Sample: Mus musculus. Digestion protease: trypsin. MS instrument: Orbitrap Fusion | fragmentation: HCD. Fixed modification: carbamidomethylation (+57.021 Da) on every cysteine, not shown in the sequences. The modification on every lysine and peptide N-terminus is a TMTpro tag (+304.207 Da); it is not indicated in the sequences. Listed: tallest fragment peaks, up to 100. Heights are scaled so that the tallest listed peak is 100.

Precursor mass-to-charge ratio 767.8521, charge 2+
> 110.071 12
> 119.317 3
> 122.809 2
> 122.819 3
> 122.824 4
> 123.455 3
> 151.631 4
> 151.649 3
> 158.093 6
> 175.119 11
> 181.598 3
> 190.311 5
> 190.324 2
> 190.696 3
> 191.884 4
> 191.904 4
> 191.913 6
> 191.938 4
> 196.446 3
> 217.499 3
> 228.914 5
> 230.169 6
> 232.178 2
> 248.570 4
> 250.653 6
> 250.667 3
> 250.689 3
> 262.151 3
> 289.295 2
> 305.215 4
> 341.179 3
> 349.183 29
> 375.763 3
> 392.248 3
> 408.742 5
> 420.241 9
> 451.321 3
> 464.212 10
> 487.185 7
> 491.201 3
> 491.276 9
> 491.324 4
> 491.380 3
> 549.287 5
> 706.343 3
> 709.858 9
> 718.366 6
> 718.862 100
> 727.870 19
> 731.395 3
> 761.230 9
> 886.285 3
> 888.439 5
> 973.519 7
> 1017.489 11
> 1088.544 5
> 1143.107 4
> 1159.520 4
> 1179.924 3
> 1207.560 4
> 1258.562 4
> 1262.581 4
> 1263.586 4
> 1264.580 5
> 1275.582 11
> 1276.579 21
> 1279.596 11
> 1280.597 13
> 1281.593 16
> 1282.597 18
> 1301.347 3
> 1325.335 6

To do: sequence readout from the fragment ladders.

A neutral mass of 1533.690 Da follows from the precursor at m/z 767.8521 with charge 2+.

From the C-terminus, the y series, with water plus one proton (19.018) as its origin:
y1 175.119: +156.101 = R
y2 262.151: +87.032 = S
y3 349.183: +87.032 = S
y4 464.212: +115.029 = D
y6 706.343: +242.131 = possibly E + L/I
Subtracting the last y ion from MH+: 828.35 = a stretch of undetermined residues

Starting from a proton (1.007), the b series reads from the N-terminus:
b1 420.241: +419.234 = D with the terminal +304.21
b2 549.287: +129.046 = E

Between the cleavages of b 549.287 and y 706.343, by the precursor mass: 280.07 = a stretch of undetermined residues

What the steps support is DE{280.07}{242.131}DSSR; they leave the rest open.

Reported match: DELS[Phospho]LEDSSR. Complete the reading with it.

Gap 280.07 -> LS[Phospho] (280.082)
Gap 242.131 -> LE (242.127)
Total: 1533.688 Da calculated, 1533.690 Da from the precursor.

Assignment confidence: 99%
Marked peaks: 158.093 = y1-NH3, 175.119 = y1, 262.151 = y2, 305.215 = intact tag, 349.183 = y3, 392.248 = a1, 420.241 = b1, 464.212 = y4, 549.287 = b2, 706.343 = y6, 718.862 = parent-H3PO4²⁺, 731.395 = b4-H3PO4, 888.439 = y8-H3PO4, 973.519 = b6-H3PO4, 1017.489 = y9-H3PO4, 1088.544 = b7-H3PO4